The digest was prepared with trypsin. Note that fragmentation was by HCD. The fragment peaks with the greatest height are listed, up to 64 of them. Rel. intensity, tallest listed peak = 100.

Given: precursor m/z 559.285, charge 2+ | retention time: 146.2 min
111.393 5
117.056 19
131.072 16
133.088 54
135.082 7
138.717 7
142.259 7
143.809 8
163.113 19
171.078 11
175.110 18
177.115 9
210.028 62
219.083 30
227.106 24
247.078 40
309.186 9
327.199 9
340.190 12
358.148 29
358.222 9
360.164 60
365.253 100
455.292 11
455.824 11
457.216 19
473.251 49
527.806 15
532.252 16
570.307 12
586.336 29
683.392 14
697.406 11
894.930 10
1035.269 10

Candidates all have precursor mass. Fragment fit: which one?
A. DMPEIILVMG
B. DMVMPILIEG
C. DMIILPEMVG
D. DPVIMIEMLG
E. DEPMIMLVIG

The answer is DMIILPEMVG, option C. Matched b and y ions by option: 1 for A, 1 for B, 7 for C, 0 for D and 0 for E.

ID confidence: 0.99
Explained peaks: y_2 at 175.11, a_2 at 219.08, b_2 at 247.08, internal-LPE at 340.19, internal-PEM at 358.15, internal-MII at 358.22, b_3 at 360.16, internal-PEMV at 457.22, b_4 at 473.25, y_5 at 532.25, b_5 at 586.34, b_6 at 683.39